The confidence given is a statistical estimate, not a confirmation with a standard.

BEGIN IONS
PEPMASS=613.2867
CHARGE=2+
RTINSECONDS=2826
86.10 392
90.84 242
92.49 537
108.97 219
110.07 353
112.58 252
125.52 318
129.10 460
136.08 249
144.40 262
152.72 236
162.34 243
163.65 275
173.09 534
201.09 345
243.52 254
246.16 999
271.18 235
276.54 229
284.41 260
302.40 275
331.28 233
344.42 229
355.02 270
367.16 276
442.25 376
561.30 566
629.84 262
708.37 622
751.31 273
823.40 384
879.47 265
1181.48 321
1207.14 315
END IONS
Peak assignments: a2 = 173.09, b2 = 201.09, y2 = 246.16, y5 = 561.30, y6 = 708.37, y7 = 823.40
Best match: EATTDFTVDAR
Confidence in the match: near certain, 99%
PTMs: none | Elemental formula: C51H80N14O21 | Theoretical neutral mass: 1224.5622 Da | Mass error: -2.8 ppm | Explained intensity: 30% | Bond coverage: 5 of 10 | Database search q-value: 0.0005 | Source protein: Filamin A (flna, A0A671TIY6) | Location: 1266-1276 | Species: Sparus aurata | Residues whose order the peaks leave open: E1-A2, T7-D9, A10-R11

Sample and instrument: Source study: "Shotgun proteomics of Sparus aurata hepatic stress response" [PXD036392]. Biological source: Sparus aurata. Sample conditions: material: liver; trial: net handling; time: 45 days. Protein digestion was performed with trypsin. Source instrument: Q Exactive.